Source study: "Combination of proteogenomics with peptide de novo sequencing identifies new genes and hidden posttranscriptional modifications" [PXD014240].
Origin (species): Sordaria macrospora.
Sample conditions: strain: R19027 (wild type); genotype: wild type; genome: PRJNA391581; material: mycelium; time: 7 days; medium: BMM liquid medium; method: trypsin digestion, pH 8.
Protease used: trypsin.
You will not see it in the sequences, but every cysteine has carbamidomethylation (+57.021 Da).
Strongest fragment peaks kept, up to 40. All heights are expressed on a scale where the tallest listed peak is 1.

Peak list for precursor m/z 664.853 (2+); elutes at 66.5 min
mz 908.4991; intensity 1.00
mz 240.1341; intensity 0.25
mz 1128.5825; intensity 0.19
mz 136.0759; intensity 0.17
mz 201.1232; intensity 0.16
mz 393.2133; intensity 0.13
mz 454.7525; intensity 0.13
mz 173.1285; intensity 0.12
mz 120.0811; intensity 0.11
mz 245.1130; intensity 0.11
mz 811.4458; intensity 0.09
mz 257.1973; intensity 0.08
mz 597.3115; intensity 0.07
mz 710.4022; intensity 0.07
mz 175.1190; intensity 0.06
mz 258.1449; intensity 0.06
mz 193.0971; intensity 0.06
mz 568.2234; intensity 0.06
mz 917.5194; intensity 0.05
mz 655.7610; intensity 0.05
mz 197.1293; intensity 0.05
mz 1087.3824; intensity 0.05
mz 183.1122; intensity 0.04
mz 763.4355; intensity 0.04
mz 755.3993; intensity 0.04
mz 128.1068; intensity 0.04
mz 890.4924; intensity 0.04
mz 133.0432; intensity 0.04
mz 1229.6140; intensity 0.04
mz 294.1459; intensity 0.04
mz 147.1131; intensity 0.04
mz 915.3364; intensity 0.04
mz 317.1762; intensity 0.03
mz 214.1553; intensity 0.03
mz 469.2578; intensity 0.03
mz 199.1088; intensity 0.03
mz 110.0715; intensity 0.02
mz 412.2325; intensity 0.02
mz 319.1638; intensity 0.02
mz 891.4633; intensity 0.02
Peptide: VTGYPTIQFFR - 0.99
PTMs: none | Monoisotopic mass: 1327.6925 Da | Matched intensity: 71% | Protein: Thioredoxin domain-containing protein (SMACR_01003, A0A8S8ZHF7)
Annotation: 908.4991 y7; 240.1341 b3-H2O; 1128.5825 y9; 136.0759 immonium Y; 201.1232 b2; 454.7525 y7 2+; 173.1285 a2; 120.0811 immonium F; 811.4458 y6; 597.3115 y4; 710.4022 y5; 175.1190 y1; 258.1449 b3; 183.1122 b2-H2O; 890.4924 y7-H2O; 469.2578 y3; 199.1088 internal PT